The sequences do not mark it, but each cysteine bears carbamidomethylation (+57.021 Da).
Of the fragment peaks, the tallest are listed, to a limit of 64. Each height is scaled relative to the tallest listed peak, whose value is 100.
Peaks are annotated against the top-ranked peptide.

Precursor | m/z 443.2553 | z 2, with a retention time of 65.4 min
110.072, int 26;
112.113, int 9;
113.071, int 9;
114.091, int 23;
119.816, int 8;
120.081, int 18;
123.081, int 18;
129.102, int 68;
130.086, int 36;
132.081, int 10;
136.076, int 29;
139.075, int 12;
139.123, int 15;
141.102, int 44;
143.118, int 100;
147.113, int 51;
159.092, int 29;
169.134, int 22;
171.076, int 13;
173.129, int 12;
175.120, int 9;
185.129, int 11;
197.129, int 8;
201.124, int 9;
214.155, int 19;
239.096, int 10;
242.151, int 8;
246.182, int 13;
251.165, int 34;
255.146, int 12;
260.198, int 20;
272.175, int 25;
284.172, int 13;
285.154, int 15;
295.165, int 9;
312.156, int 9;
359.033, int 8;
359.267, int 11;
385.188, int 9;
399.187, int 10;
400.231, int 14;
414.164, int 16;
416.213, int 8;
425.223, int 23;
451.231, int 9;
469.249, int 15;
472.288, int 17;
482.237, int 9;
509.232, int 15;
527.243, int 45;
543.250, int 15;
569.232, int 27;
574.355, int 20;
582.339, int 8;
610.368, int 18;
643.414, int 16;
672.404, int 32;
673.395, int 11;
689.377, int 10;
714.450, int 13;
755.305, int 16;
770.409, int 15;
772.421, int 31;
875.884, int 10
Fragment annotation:
mz,ion
147.11,y1 +K
246.18,y2 +V
359.27,y3 +L
574.36,y5 +SQ
689.38,y6 +D
197.13,b2 +[Delta:H(2)C(2)]-LG
312.16,b3 +D
399.19,b4 +S
527.24,b5 +Q
129.10,y1-H2O
130.09,y1-NH3
509.23,b5-H2O
112.11,a1
169.13,a2
Proposed peptide: [Delta:H(2)C(2)]-LGDSQLVK (prob. 70%)

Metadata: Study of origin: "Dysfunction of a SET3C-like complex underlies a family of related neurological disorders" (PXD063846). The biological source of the sample is Mus musculus. Recorded for this sample: strain: Flp-In T-REx 293; material: cells; genotype: TBLR1 knockout; treatment: bait: wild-type TBLR1-mCherry. Digestion of the proteins employed trypsin. Acquired with HCD fragmentation.